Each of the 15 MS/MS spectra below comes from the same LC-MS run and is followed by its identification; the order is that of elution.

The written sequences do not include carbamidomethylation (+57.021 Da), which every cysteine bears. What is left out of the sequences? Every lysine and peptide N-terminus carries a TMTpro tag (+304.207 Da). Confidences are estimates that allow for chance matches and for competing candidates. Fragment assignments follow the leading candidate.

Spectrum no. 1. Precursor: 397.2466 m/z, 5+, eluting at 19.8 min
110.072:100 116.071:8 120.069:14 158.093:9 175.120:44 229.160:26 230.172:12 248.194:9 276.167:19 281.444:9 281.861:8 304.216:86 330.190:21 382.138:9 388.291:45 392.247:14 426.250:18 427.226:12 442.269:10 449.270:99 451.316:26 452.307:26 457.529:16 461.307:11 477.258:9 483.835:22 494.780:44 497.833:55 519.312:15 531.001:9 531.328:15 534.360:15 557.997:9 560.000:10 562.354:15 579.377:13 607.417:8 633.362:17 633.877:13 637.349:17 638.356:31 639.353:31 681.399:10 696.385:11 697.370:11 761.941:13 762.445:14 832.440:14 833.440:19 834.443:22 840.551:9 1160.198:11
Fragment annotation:
m/z 175.120: y1
m/z 607.417: y2
m/z 304.216: y2^2
m/z 426.250: y4^2
m/z 494.780: y5^2
m/z 330.190: y5^3
m/z 392.247: b1
m/z 449.270: b2
m/z 562.354: b3
m/z 497.833: b4^2
m/z 158.093: y1-NH3
m/z 534.360: a3
m/z 382.138: internal HED
m/z 110.072: immonium H
Interpretation: SGLKHEDKR (99%)
Error: +3.8 ppm; Explained intensity: 47%; Species: Mus musculus; Measured neutral mass: 1981.197 Da

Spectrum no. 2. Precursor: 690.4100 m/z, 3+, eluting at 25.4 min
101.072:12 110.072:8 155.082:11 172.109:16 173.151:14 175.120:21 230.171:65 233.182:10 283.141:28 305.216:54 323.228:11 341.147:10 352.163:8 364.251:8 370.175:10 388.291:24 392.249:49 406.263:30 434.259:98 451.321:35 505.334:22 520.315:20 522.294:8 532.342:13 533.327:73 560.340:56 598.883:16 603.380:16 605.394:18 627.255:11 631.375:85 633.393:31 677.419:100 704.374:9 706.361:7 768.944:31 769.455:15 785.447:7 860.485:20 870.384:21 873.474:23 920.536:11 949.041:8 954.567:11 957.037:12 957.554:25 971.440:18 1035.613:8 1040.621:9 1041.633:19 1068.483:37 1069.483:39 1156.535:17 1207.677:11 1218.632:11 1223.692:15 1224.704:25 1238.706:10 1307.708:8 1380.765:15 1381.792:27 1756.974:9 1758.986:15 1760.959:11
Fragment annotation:
m/z 451.321: y1
m/z 677.419: y3
m/z 598.883: y5^2
m/z 768.944: y9^2
m/z 434.259: b1
m/z 533.327: b2
m/z 873.474: b6
m/z 406.263: a1
m/z 505.334: a2
m/z 341.147: internal PGAD
m/z 860.485: internal PGADSK
m/z 305.216: whole tag
Interpretation: EVPGADSKPEK (99%)
Error: +4.6 ppm; Explained intensity: 34%; Species: Mus musculus; Measured neutral mass: 2068.208 Da

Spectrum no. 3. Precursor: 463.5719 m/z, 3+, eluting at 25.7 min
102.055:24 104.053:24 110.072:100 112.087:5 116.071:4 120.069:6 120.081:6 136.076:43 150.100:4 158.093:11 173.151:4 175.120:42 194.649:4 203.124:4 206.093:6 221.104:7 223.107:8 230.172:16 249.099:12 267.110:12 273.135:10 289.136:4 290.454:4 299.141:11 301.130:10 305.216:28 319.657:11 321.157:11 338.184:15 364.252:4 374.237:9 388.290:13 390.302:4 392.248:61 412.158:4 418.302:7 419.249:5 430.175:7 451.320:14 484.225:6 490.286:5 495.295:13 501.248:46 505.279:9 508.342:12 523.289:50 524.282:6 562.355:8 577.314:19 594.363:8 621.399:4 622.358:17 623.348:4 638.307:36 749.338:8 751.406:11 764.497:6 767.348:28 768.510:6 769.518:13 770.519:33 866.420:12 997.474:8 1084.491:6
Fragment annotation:
m/z 175.120: y1
m/z 338.184: y2
m/z 501.248: y3
m/z 638.307: y4
m/z 319.657: y4^2
m/z 767.348: y5
m/z 866.420: y6
m/z 392.248: b1
m/z 523.289: b2
m/z 622.358: b3
m/z 751.406: b4
m/z 158.093: y1-NH3
m/z 321.157: y2-NH3
m/z 484.225: y3-NH3
m/z 749.338: y5-H2O
m/z 505.279: b2-H2O
m/z 364.252: a1
m/z 495.295: a2
m/z 594.363: a3
m/z 249.099: internal EH-H2O
m/z 267.110: internal EH
m/z 273.135: internal HY-CO
m/z 301.130: internal HY
m/z 430.175: internal EHY
m/z 102.055: immonium E
m/z 104.053: immonium M
m/z 110.072: immonium H
m/z 112.087: immonium R-NH3
m/z 136.076: immonium Y
m/z 305.216: whole tag
Interpretation: SMVEHYYR (99%)
Error: +4.3 ppm; Explained intensity: 71%; Species: Mus musculus; Measured neutral mass: 1387.694 Da

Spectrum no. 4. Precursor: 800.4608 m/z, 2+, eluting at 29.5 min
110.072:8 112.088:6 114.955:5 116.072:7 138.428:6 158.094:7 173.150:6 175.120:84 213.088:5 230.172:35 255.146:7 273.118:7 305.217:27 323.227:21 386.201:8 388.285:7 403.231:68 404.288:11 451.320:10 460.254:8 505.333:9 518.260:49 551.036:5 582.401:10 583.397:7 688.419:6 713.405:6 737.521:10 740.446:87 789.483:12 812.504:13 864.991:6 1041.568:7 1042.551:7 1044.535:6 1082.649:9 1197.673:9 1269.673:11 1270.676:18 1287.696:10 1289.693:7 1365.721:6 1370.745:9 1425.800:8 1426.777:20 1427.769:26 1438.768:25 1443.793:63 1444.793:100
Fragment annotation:
m/z 175.120: y1
m/z 403.231: y3
m/z 518.260: y4
m/z 737.521: b1
m/z 1082.649: b4
m/z 1197.673: b5
m/z 1425.800: b7
m/z 713.405: b7^2
m/z 158.094: y1-NH3
m/z 273.118: y2-NH3
m/z 386.201: y3-NH3
m/z 112.088: immonium R-NH3
m/z 305.217: whole tag
Interpretation: KVMDDLDR (90%)
Error: +7.7 ppm; Explained intensity: 33%; Species: Mus musculus; Measured neutral mass: 1598.907 Da

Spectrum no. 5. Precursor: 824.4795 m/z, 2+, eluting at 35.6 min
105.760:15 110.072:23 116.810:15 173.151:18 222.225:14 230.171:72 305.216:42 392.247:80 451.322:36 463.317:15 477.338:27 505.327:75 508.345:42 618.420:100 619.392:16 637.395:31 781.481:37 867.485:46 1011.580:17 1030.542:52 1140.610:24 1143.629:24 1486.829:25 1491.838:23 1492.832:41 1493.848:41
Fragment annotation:
m/z 451.322: y1
m/z 508.345: y2
m/z 637.395: y3
m/z 867.485: y5
m/z 1030.542: y6
m/z 1143.629: y7
m/z 392.247: b1
m/z 505.327: b2
m/z 618.420: b3
m/z 781.481: b4
m/z 1011.580: b6
m/z 1140.610: b7
m/z 477.338: a2
m/z 305.216: whole tag
Interpretation: SLIYTEEGK (99%)
Error: +4.1 ppm; Explained intensity: 67%; Species: Mus musculus; Measured neutral mass: 1646.944 Da

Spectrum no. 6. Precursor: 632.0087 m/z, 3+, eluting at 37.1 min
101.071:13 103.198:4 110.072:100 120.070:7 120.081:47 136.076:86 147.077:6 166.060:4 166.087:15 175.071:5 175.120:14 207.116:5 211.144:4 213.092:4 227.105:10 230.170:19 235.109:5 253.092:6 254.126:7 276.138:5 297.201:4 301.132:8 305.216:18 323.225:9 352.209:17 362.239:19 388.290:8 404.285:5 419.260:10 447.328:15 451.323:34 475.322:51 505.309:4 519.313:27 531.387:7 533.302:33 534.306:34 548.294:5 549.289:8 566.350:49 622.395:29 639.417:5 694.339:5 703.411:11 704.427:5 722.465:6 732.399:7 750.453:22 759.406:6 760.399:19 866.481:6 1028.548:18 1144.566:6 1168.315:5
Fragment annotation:
m/z 451.323: y1
m/z 566.350: y2
m/z 703.411: y3
m/z 352.209: y3^2
m/z 866.481: y4
m/z 1144.566: y6
m/z 362.239: b1
m/z 475.322: b2
m/z 622.395: b3
m/z 750.453: b4
m/z 1028.548: b6
m/z 447.328: a2
m/z 276.138: internal FQ
m/z 301.132: internal YH
m/z 101.071: immonium Q
m/z 110.072: immonium H
m/z 120.081: immonium F
m/z 136.076: immonium Y
m/z 305.216: whole tag
Interpretation: GIFQYDYHDK (99%)
Error: +6.6 ppm; Explained intensity: 63%; Species: Mus musculus; Measured neutral mass: 1893.004 Da

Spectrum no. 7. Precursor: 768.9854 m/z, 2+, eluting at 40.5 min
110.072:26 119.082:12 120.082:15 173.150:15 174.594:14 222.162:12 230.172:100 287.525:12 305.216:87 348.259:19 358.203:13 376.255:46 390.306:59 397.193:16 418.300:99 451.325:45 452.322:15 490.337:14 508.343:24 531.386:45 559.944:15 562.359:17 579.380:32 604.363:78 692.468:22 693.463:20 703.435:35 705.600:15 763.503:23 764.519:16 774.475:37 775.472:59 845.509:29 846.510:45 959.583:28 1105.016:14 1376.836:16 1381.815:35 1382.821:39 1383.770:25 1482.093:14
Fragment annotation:
m/z 451.325: y1
m/z 579.380: y2
m/z 692.468: y3
m/z 763.503: y4
m/z 376.255: b1
m/z 604.363: b3
m/z 703.435: b4
m/z 774.475: b5
m/z 845.509: b6
m/z 562.359: y2-NH3
m/z 348.259: a1
m/z 305.216: whole tag
Interpretation: ALDVAALQK (99%)
Error: +2.0 ppm; Explained intensity: 36%; Species: Mus musculus; Measured neutral mass: 1535.956 Da

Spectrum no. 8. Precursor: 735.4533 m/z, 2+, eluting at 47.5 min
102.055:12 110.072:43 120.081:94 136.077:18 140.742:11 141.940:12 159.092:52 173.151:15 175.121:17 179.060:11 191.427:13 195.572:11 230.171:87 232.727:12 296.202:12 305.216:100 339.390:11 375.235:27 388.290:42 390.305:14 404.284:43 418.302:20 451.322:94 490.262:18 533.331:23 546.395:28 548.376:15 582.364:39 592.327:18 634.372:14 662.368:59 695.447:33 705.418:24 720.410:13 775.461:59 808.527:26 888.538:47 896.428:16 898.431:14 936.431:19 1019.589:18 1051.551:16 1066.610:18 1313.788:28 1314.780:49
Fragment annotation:
m/z 451.322: y1
m/z 582.364: y2
m/z 695.447: y3
m/z 808.527: y4
m/z 1066.610: y6
m/z 404.284: b1
m/z 533.331: b2
m/z 662.368: b3
m/z 775.461: b4
m/z 888.538: b5
m/z 1019.589: b6
m/z 634.372: a3
m/z 102.055: immonium E
m/z 305.216: whole tag
Interpretation: VEELLMK (99%)
Error: +6.8 ppm; Explained intensity: 43%; Species: Mus musculus; Measured neutral mass: 1468.892 Da

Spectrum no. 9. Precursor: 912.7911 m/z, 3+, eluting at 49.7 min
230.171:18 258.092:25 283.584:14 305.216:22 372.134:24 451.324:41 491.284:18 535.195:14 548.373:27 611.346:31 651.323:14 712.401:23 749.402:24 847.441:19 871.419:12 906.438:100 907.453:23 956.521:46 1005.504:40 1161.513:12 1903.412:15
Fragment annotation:
m/z 451.324: y1
m/z 611.346: y2
m/z 712.401: y3
m/z 956.521: y5
m/z 491.284: b2
m/z 906.438: b5
m/z 1005.504: b6
m/z 907.453: y12-NH3^2
m/z 258.092: internal PC
m/z 372.134: internal PCN
m/z 305.216: whole tag
Interpretation: GEWNDVPCNYQLPFTCK (90%)
Error: +6.6 ppm; Explained intensity: 70%; Species: Mus musculus; Measured neutral mass: 2735.351 Da

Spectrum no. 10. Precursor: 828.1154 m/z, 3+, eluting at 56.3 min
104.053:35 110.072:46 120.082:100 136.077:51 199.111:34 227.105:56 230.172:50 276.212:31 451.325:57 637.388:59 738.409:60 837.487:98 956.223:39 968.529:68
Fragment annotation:
m/z 451.325: y1
m/z 637.388: y3
m/z 837.487: b5
m/z 968.529: b6
m/z 104.053: immonium M
m/z 120.082: immonium F
m/z 136.077: immonium Y
Interpretation: AFSQVMYSITEGNIGEK (90%)
Error: +7.0 ppm; Explained intensity: 60%; Species: Mus musculus; Measured neutral mass: 2481.324 Da

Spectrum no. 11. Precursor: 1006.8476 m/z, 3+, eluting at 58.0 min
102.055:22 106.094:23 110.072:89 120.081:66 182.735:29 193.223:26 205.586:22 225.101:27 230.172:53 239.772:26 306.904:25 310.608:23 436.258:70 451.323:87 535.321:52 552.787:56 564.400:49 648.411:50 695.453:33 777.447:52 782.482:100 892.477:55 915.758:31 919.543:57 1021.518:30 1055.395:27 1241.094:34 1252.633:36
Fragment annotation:
m/z 451.323: y1
m/z 564.400: y2
m/z 695.453: y3
m/z 782.482: y4
m/z 919.543: y5
m/z 436.258: b1
m/z 535.321: b2
m/z 648.411: b3
m/z 777.447: b4
m/z 892.477: b5
m/z 1021.518: b6
m/z 225.101: internal HS
m/z 102.055: immonium E
m/z 110.072: immonium H
m/z 120.081: immonium F
Interpretation: MVIEDETEFCGEELLHSMLK (99%)
Error: +5.4 ppm; Explained intensity: 67%; Measured neutral mass: 3017.521 Da

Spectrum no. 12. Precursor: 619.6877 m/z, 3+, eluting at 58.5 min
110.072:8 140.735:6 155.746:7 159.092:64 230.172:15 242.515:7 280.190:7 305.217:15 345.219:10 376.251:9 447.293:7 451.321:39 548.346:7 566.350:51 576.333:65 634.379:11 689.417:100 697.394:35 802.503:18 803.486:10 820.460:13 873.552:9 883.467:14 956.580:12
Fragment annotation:
m/z 451.321: y1
m/z 566.350: y2
m/z 697.394: y3
m/z 883.467: y4
m/z 376.251: b1
m/z 447.293: b2
m/z 576.333: b3
m/z 689.417: b4
m/z 802.503: b5
m/z 873.552: b6
m/z 956.580: b7-H2O
m/z 548.346: a3
m/z 159.092: immonium W
m/z 305.217: whole tag
Interpretation: AAELLATWMDK (99%)
Error: +2.7 ppm; Explained intensity: 83%; Species: Mus musculus; Measured neutral mass: 1856.041 Da

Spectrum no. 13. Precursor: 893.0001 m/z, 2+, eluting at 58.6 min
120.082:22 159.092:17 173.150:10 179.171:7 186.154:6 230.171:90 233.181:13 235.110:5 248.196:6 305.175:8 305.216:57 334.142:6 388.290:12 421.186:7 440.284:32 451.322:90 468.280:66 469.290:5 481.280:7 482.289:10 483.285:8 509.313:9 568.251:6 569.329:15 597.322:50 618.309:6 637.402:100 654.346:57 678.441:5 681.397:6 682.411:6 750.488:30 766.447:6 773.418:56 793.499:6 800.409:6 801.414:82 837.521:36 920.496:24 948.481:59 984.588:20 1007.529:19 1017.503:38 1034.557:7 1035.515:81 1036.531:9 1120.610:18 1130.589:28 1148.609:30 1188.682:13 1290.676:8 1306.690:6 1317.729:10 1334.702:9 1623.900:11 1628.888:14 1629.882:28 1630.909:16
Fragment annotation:
m/z 451.322: y1
m/z 637.402: y2
m/z 750.488: y3
m/z 837.521: y4
m/z 984.588: y5
m/z 1188.682: y7
m/z 1317.729: y8
m/z 468.280: b1
m/z 597.322: b2
m/z 654.346: b3
m/z 801.414: b4
m/z 948.481: b5
m/z 1035.515: b6
m/z 1148.609: b7
m/z 1017.503: b6-H2O
m/z 1130.589: b7-H2O
m/z 440.284: a1
m/z 569.329: a2
m/z 773.418: a4
m/z 1120.610: a7
m/z 235.110: internal FS
m/z 334.142: internal EGF
m/z 120.082: immonium F
m/z 159.092: immonium W
m/z 305.216: whole tag
Interpretation: YEGFFSLWK (99%)
Error: +3.5 ppm; Explained intensity: 72%; Species: Mus musculus; Measured neutral mass: 1783.986 Da

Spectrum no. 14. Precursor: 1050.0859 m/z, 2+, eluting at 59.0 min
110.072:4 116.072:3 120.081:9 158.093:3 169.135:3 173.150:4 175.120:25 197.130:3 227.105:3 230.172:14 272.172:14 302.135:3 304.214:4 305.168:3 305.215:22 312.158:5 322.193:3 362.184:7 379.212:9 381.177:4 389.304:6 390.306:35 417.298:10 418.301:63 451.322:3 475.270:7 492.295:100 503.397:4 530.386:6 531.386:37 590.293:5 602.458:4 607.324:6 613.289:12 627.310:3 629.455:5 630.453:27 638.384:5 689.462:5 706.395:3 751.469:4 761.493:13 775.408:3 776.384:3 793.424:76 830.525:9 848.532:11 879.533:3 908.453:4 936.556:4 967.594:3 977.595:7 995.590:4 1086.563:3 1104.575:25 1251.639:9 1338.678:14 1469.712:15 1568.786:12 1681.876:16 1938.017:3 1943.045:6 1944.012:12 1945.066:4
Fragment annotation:
m/z 175.120: y1
m/z 322.193: y2
m/z 379.212: y3
m/z 492.295: y4
m/z 607.324: y5
m/z 706.395: y6
m/z 793.424: y7
m/z 908.453: y8
m/z 1104.575: y10
m/z 1251.639: y11
m/z 1338.678: y12
m/z 1469.712: y13
m/z 1568.786: y14
m/z 1681.876: y15
m/z 418.301: b1
m/z 531.386: b2
m/z 630.453: b3
m/z 761.493: b4
m/z 848.532: b5
m/z 995.590: b6
m/z 158.093: y1-NH3
m/z 362.184: y3-NH3
m/z 475.270: y4-NH3
m/z 590.293: y5-NH3
m/z 775.408: y7-H2O
m/z 1086.563: y10-H2O
m/z 830.525: b5-H2O
m/z 977.595: b6-H2O
m/z 390.306: a1
m/z 602.458: a3
m/z 169.135: internal PV-CO
m/z 197.130: internal PV
m/z 302.135: internal VDS
m/z 312.158: internal PVD
m/z 613.289: internal PVDSVD
m/z 120.081: immonium F
m/z 305.215: whole tag
Interpretation: IIVMSFPVDSVDIGFR (99%)
Error: +5.5 ppm; Explained intensity: 81%; Species: Mus musculus; Measured neutral mass: 2098.157 Da

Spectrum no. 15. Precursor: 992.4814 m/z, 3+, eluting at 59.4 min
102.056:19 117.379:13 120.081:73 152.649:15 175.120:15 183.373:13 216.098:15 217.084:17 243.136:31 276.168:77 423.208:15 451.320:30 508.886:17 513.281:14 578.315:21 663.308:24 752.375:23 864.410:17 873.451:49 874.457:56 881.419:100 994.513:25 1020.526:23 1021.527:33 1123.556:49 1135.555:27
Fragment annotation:
m/z 175.120: y1
m/z 276.168: y2
m/z 663.308: y6
m/z 873.451: y8
m/z 1020.526: y9
m/z 1135.555: y10
m/z 578.315: b3
m/z 752.375: b5
m/z 881.419: b6
m/z 994.513: b7
m/z 1123.556: b8
m/z 216.098: y4-NH3^2
m/z 217.084: internal SE
m/z 243.136: internal EL
m/z 102.056: immonium E
m/z 120.081: immonium F
Interpretation: GSESSELEFLENTLDFPLSQGDTR (90%)
Error: -4.9 ppm; Explained intensity: 73%; Species: Mus musculus; Measured neutral mass: 2974.422 Da

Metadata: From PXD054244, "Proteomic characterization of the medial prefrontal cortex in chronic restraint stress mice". The sample was prepared from Mus musculus. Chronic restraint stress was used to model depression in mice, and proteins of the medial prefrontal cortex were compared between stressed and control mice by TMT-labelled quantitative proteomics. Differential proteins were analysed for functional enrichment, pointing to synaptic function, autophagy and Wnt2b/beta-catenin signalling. Sample details: material: medial prefrontal cortex. Digestion: trypsin. Note that the instrument was Orbitrap Fusion Lumos.